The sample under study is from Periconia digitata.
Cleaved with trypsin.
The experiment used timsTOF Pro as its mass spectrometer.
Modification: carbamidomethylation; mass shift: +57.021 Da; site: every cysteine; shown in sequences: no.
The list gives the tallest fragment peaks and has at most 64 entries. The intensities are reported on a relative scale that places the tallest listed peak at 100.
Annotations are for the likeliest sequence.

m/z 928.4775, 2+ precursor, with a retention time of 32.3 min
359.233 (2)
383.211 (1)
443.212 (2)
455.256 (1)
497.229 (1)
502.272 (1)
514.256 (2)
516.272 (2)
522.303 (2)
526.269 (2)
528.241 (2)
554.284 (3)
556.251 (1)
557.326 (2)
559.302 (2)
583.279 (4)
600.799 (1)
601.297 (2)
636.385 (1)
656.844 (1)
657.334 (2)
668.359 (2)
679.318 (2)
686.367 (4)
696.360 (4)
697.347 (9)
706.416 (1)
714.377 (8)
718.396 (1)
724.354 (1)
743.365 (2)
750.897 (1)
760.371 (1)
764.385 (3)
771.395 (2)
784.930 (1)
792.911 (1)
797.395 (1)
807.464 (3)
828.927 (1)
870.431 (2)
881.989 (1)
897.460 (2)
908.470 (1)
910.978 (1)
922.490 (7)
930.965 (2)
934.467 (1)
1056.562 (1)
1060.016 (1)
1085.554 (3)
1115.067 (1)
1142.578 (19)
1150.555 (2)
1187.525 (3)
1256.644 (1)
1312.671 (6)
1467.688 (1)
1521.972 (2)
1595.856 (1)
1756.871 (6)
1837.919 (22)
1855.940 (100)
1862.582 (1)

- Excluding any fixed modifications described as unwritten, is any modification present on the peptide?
  Negative.

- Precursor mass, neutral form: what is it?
  1854.940 Da, where the mass equals 2 times (m/z − 1.00728).

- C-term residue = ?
  Arginine, symbol R.

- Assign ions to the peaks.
  359.23 y3 +LAR | 522.30 y4 +Y | 706.42 y6 +AL | 807.46 y7 +T | 922.49 y8 +D | 1085.55 y9 +Y | 1142.58 y10 +G | 1312.67 y12 +GI | 656.84 y12++ | 764.39 y14++ +NT | 1756.87 y17 +TGA | 601.30 b7 | 714.38 b8 +I | 771.40 b9 +G | 934.47 b10 +Y | 1150.56 b12 +DT | 870.43 y17-NH3++ | 526.27 b6-H2O | 583.28 b7-H2O | 696.36 b8-H2O | 697.35 b8-NH3 | 1855.94 parent

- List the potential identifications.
  VTGANTGIGYDTALYLAR (prob. 0.99)

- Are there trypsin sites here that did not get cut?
  The peptide contains none.

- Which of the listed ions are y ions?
  y3, y4, y6, y7, y8, y9, y10, y12, y14 and y17.